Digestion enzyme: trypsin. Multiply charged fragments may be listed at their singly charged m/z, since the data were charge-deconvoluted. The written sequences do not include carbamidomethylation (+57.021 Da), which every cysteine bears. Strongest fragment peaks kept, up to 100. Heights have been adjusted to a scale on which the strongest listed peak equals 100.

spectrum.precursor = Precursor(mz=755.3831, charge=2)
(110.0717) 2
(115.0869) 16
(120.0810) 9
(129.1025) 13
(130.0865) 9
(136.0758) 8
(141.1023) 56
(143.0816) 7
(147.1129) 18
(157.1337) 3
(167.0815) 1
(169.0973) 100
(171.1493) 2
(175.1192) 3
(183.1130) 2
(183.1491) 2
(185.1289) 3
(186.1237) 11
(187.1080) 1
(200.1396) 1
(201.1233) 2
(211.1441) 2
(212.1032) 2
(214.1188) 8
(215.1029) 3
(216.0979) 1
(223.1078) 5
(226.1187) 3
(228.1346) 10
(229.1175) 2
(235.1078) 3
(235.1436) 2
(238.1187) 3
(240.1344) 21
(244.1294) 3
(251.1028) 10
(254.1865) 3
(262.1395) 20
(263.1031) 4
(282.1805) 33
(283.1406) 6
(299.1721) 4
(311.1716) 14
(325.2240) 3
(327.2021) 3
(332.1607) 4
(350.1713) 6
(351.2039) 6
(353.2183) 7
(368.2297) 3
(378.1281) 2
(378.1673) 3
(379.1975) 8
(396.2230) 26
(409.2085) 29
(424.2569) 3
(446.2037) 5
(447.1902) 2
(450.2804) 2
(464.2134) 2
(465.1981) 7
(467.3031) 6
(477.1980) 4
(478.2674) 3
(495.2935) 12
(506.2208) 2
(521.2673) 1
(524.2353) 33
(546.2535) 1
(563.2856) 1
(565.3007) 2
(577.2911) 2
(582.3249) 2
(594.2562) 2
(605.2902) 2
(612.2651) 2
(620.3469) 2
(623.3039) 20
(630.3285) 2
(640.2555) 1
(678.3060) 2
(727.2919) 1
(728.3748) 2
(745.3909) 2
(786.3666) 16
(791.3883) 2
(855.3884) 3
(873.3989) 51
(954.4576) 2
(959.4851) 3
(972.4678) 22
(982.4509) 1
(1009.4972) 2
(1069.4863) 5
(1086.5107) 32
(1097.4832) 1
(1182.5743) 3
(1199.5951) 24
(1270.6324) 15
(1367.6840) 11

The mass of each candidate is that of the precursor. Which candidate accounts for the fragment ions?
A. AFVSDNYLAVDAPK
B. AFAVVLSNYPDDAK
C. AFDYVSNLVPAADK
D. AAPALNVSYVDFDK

Choice D (AAPALNVSYVDFDK).

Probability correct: 0.99
Fragment ions:
  115.0869 a2
  120.0810 immonium F
  129.1025 y1-18
  130.0865 y1-17
  136.0758 immonium Y
  141.1023 int AP-28
  143.0816 b2
  147.1129 y1
  157.1337 int AL-28
  169.0973 int AP
  185.1289 int AL
  186.1237 int NV-28
  187.1080 int VS
  200.1396 int LN-28
  214.1188 int NV
  215.1029 int VD
  223.1078 int SY-28
  228.1346 int LN
  235.1078 int DF-28
  240.1344 b3
  244.1294 y2-18
  251.1028 int SY
  262.1395 y2
  263.1031 int DF
  282.1805 int PAL
  299.1721 int ALN
  311.1716 b4
  327.2021 int LNV
  332.1607 int VSY-18
  350.1713 int VSY
  353.2183 int APAL
  378.1281 int DFD
  378.1673 int YVD
  396.2230 int PALN
  409.2085 y3
  424.2569 b5
  464.2134 int NVSY
  465.1981 int SYVD
  477.1980 int VDFD
  495.2935 int PALNV
  506.2208 y4-18
  521.2673 b6-17
  524.2353 y4
  582.3249 int PALNVS
  605.2902 y5-18
  620.3469 b7-17
  623.3039 y5
  786.3666 y6
  855.3884 y7-18
  873.3989 y7
  954.4576 y8-18
  972.4678 y8
  1069.4863 y9-17
  1086.5107 y9
  1182.5743 y10-17
  1199.5951 y10
  1270.6324 y11
  1367.6840 y12